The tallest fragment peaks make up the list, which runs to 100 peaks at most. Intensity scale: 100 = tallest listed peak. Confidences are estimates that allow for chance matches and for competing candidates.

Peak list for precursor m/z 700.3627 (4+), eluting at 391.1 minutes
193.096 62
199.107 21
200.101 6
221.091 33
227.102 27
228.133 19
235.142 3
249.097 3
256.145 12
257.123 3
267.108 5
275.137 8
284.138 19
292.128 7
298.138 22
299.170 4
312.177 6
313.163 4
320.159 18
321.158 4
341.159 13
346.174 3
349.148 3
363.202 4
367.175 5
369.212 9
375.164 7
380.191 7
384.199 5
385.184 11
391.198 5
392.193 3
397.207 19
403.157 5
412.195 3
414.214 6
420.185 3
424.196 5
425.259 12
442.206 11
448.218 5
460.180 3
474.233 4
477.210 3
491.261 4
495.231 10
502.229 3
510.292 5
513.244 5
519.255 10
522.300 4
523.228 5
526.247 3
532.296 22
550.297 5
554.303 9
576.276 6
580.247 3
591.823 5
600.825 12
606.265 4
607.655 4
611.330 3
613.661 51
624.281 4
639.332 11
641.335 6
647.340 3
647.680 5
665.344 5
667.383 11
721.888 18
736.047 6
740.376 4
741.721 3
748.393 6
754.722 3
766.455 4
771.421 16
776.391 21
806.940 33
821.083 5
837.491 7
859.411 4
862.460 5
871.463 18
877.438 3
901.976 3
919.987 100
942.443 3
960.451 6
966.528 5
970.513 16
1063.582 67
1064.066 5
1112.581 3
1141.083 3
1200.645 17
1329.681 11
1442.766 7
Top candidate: GYVQAGPWTPEAVIEHPEAVLELHR - firm
Elemental formula: C128H192N34O37
Calculated monoisotopic mass: 2797.4188 Da
Source protein: Hcy-binding domain-containing protein (TRIADDRAFT_63717, B3RR63)
Protein positions: 28-52
Order not fixed by the main ion series: G1-Y2, P7-W8, H24-R25
Labelled peaks: y(2) = 312.177, y(3) = 425.259, y(4) = 554.303, y(5) = 667.383, y(6) = 766.455, y(7) = 837.491, y(8) = 966.528, y(9) = 1063.582, y(9)(2+) = 532.296, y(10) = 1200.645, y(10)(2+) = 600.825, y(11) = 1329.681, y(11)(2+) = 665.344, y(12) = 1442.766, y(12)(2+) = 721.888, y(13)(2+) = 771.421, y(14)(2+) = 806.940, y(15)(2+) = 871.463, y(16)(2+) = 919.987, y(16)(3+) = 613.661, y(17)(2+) = 970.513, y(17)(3+) = 647.340, y(19)(3+) = 741.721, b(2) = 221.091, b(3) = 320.159, b(4) = 448.218, b(5) = 519.255, b(6) = 576.276, b(8) = 859.411, b(9) = 960.451, y(10)-H2O(2+) = 591.823, y(15)-H2O(2+) = 862.460, b(5)-NH3 = 502.229, b(9)-H2O = 942.443, a(2) = 193.096, a(5) = 491.261, int(TP) = 199.107, int(QA) = 200.101, int(PE) = 227.102, int(VQ) = 228.133, int(EH-H2O) = 249.097, int(PW-CO) = 256.145, int(QAG) = 257.123, int(EH) = 267.108, int(PW) = 284.138, int(PEA) = 298.138, int(VQA) = 299.170, int(GPW) = 341.159, int(PWT-H2O) = 367.175, int(IEH) = 380.191, int(PWT) = 385.184, int(YVQ) = 391.198, int(PEAV) = 397.207, int(AGPW) = 412.195, int(GPWT) = 442.206, int(PEAVI) = 510.292, int(PEAVIE) = 639.332, y(17)(3+) isotope = 647.680

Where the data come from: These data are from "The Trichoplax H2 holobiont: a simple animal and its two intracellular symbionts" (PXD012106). The specimen is from Trichoplax sp. H2. Sample details: material: whole animals. The peptides result from digestion with trypsin. Spectra were recorded on Q Exactive using HCD fragmentation.